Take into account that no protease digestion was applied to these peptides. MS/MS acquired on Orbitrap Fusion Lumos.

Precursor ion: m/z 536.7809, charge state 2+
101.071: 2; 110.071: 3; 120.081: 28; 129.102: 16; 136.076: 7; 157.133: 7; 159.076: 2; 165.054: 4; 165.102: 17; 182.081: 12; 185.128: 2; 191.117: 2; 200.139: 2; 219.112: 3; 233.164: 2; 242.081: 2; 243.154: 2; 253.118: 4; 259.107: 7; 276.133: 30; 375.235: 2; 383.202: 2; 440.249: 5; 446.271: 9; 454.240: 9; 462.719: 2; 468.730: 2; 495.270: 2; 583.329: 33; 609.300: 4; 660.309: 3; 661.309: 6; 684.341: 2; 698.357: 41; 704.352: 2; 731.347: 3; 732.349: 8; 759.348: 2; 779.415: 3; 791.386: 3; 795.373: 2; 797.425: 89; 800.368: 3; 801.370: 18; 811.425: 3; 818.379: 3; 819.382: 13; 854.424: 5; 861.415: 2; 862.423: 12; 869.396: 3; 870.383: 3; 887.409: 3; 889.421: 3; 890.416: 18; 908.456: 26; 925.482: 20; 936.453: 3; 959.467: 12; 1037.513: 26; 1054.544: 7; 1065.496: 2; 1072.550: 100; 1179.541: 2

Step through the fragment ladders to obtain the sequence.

Precursor (2+) at m/z 536.7809: neutral mass 1071.547 Da.

The y ladder begins at 19.018 (water plus a proton) and is read from the C-terminus:
y 375.235: +356.217 = residues left unassigned
y 446.271: +71.036 = A
y 583.329: +137.058 = H
y 698.357: +115.028 = D
y 797.425: +99.068 = V
y 925.482: +128.057 = Q
The last y ion falls 147.07 short of MH+, which corresponds to F

b ions in order from the N-terminus, measured from a proton (1.007):
b2 276.133: +275.126 = a gap (could be F + Q, or K + M(+15.99), in either order)
b 854.424: +578.291 = residues left unassigned
Delta (MH+ - H2O - last b): 200.12 = a gap (could be L/I + S, or T + V, in either order)

Across the two ladders, b 854.424 to the complement of y 375.235: 156.10 = R

Partial sequence: FQVDHAR(200.12 Da).

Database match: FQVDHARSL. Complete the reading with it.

SL weighs 200.116, for the gap of 200.12.
Calculated mass 1071.546 Da; observed 1071.547 Da.

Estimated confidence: 99%
Fragment ions:
immonium Q	101.071
immonium H	110.071
immonium F	120.081
b2-NH3+	259.107
b2+	276.133
y3+	375.235
y4+	446.271
y8-H2O++	454.240
b8-NH3++	462.719
y5+	583.329
y6+	698.357
y7-H2O+	779.415
y7+	797.425
b7+	854.424
y8-NH3+	908.456
y8+	925.482
precursor+	1072.550